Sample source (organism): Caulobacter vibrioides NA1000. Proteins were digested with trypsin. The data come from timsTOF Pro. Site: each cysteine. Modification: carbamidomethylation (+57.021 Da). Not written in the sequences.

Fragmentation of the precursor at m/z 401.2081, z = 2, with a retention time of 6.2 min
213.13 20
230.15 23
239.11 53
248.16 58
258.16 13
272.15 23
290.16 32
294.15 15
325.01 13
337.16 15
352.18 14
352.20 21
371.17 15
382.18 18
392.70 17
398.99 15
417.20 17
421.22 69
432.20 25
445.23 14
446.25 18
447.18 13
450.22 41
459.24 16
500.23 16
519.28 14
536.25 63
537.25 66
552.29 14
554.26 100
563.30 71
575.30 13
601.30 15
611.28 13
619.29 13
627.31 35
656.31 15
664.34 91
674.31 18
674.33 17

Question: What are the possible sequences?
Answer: HTLSDTK, 0.95

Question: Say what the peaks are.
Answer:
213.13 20 unknown
230.15 23 y2-18
239.11 53 b2
248.16 58 y2
258.16 13 unknown
272.15 23 unknown
290.16 32 unknown
294.15 15 unknown
325.01 13 unknown
337.16 15 unknown
352.18 14 unknown
352.20 21 b3
371.17 15 unknown
382.18 18 unknown
392.70 17 parent-17^2
398.99 15 unknown
417.20 17 internal TLSD
421.22 69 b4-18
432.20 25 y4-18
445.23 14 unknown
446.25 18 unknown
447.18 13 unknown
450.22 41 y4
459.24 16 unknown
500.23 16 unknown
519.28 14 unknown
536.25 63 b5-18
537.25 66 unknown
552.29 14 unknown
554.26 100 b5
563.30 71 y5
575.30 13 unknown
601.30 15 unknown
611.28 13 unknown
619.29 13 unknown
627.31 35 unknown
656.31 15 unknown
664.34 91 y6
674.31 18 unknown
674.33 17 unknown

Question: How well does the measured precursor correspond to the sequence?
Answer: Calc. m/z 401.2087, error -1.5 ppm.

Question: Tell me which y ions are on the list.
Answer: y2, y4, y5 and y6.

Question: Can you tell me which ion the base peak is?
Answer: Peak m/z 554.26 -> b5: the first 5 residues (HTLSD), charge 1+.

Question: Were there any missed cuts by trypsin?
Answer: Zero missed sites.